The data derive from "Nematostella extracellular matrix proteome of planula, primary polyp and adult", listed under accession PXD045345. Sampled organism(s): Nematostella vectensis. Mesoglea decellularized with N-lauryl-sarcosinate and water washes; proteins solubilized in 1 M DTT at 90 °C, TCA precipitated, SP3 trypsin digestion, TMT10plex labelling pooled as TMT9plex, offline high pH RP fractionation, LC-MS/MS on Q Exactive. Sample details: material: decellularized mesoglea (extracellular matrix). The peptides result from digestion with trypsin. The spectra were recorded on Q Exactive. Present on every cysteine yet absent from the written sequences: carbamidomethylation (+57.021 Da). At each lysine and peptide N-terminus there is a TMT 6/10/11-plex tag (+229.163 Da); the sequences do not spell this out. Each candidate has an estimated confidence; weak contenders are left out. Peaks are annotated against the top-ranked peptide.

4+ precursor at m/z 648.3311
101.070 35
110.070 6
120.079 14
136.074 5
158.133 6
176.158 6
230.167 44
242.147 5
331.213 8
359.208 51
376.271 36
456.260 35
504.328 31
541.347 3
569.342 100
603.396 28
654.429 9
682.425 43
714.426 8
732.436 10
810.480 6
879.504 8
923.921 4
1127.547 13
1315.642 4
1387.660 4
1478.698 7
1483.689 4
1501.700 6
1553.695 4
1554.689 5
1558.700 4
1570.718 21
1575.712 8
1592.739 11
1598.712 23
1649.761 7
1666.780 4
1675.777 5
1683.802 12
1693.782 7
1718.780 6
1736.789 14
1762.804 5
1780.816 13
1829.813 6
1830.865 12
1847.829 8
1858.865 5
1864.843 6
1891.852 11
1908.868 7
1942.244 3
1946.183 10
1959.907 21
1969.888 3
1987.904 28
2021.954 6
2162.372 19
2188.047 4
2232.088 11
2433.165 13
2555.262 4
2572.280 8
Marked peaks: none made
Interpretation: unassigned
Precursor neutral mass: 2589.295 Da